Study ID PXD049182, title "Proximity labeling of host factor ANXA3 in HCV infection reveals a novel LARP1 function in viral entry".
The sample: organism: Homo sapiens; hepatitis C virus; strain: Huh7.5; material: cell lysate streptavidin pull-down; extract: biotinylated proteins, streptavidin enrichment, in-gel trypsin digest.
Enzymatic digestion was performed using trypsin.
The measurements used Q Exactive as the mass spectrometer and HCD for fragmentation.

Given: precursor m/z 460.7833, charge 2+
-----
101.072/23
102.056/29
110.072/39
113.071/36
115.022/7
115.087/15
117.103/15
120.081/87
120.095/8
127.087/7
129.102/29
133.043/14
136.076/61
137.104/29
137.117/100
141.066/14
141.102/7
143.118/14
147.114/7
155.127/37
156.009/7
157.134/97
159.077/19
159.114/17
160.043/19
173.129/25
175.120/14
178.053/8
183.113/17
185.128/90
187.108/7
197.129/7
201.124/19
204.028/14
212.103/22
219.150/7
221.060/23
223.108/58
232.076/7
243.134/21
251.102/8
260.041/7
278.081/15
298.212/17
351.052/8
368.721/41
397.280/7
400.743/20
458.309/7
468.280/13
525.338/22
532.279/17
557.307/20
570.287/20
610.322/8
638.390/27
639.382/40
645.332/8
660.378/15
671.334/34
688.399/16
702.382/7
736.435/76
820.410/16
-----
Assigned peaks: imm Q at 101.072; a2 at 157.134; b2 at 185.128; y2 at 298.212; y6++ at 368.721; y3 at 397.280; y4 at 525.338; y5 at 639.382; b7 at 736.435
Best match: AIPNQVIR[Label:13C(6)15N(4)] (confidence 0.99)
Mods: a heavy SILAC label on R8; Molecular formula: C34[13C]6H71N9[15N]4O11; Mass error: +4.5 ppm; Share of listed intensity explained: 27%; Bonds covered: 6 of 7; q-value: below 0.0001; Measured neutral mass: 919.552 Da